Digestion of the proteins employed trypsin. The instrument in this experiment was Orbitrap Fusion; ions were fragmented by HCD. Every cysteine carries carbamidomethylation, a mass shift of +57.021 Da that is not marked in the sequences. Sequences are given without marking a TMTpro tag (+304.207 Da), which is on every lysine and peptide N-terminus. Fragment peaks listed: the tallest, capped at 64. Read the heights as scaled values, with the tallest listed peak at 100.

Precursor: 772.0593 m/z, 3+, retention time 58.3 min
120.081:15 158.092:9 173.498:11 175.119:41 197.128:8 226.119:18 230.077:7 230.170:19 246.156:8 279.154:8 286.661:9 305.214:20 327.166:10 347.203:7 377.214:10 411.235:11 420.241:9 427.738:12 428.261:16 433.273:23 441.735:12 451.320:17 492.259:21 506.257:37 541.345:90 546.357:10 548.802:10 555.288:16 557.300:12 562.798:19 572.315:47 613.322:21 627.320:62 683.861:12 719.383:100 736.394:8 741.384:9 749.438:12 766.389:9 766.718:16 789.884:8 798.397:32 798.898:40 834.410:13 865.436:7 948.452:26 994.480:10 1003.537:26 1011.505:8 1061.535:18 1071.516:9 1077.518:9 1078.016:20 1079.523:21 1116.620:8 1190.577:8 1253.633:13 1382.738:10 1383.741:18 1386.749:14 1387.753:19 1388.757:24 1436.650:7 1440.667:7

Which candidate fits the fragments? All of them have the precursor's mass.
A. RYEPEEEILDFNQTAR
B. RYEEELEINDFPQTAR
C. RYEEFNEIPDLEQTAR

B

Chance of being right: 99%
Fragment ions: {"175.119": "y1", "246.156": "y2", "347.203": "y3", "572.315": "y5", "286.661": "y5^2", "719.383": "y6", "834.410": "y7", "948.452": "y8", "1061.535": "y9", "1190.577": "y10", "377.214": "b3^2", "441.735": "b4^2", "1011.505": "b5", "506.257": "b5^2", "562.798": "b6^2", "1253.633": "b7", "627.320": "b7^2", "683.861": "b8^2", "798.397": "b10^2", "158.092": "y1-17", "555.288": "y5-17", "736.394": "b3-17", "865.436": "b4-17", "994.480": "b5-17", "789.884": "b10-17^2", "766.389": "p-17^3", "226.119": "internal-PQ", "230.077": "internal-ND", "327.166": "internal-PQT", "120.081": "imm. F", "305.214": "cleaved tag", "766.718": "p-17^3 isotope", "798.898": "b10^2 isotope"}